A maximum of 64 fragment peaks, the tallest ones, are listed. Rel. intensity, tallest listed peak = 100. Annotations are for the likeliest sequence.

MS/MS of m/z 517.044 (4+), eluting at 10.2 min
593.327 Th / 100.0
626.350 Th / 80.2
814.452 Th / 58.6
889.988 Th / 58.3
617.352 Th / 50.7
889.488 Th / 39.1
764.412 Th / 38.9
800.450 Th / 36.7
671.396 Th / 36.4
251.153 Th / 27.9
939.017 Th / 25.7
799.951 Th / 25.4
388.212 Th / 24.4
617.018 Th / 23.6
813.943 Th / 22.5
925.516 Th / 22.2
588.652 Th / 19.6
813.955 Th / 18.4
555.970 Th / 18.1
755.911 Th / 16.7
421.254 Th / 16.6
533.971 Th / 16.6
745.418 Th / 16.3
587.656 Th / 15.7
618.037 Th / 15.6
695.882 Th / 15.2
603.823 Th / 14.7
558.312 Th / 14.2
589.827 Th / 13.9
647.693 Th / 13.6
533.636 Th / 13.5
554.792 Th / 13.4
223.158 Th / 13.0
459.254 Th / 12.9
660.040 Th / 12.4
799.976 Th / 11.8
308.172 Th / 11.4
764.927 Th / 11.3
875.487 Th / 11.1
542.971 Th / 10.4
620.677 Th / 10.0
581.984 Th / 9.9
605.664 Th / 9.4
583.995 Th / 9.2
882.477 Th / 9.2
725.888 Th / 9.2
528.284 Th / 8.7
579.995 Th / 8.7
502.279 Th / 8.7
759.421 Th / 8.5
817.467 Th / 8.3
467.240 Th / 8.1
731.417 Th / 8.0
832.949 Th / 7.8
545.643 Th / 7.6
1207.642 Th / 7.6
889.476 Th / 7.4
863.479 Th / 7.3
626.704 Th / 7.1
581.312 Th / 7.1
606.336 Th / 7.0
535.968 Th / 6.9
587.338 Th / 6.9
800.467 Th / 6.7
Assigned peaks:
* 605.664 = y19+++
* 251.153 = b2 +LH
* 388.212 = b3 +H
* 459.254 = b4 +A
* 558.312 = b5 +V
* 671.396 = b6 +I
* 817.467 = b16++
* 889.476 = b18++ +SG
* 593.327 = b18+++
* 939.017 = b19++ +V
* 626.350 = b19+++
* 745.418 = y16-H2O++
* 759.421 = b15-NH3++
* 223.158 = a2
* 308.172 = internal-HAV
Suggested sequence: LHHAVIPHGKGGRSSVSGVVA (high)
Explained intensity: 33%
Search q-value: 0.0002
Protein: NADH dehydrogenase [ubiquinone] 1 alpha subcomplex subunit 9, mitochondrial (Ndufa9, Q9DC69)
Species: Mus musculus
Residues the ladder does not order: L1-H2, P7-V16, S17-G18, V20-A21

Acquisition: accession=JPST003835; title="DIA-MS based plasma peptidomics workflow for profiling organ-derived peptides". Organism of origin: Mus musculus. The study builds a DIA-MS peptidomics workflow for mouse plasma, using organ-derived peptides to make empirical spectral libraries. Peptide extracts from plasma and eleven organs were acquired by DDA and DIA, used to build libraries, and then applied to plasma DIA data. Recorded for this sample: material: liver; extract: endogenous peptide extract. Sample preparation did not include digestion with a protease. Spectra were acquired on timsTOF HT.